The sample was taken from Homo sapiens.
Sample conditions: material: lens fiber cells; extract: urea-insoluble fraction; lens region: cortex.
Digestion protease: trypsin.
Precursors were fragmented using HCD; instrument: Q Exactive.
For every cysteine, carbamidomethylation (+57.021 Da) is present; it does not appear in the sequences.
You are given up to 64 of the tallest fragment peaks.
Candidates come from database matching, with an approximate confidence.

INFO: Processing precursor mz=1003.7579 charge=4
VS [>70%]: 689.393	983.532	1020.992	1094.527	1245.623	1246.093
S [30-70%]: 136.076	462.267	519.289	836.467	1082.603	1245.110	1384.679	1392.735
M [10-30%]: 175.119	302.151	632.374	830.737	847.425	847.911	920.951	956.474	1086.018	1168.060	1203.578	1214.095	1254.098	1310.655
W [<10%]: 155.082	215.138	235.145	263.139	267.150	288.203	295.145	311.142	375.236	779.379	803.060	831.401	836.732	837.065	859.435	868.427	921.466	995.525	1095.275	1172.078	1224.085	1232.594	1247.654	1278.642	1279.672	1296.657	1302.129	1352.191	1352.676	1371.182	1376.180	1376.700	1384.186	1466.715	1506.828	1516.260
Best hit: no confident match
Neutral mass: 4011.002 Da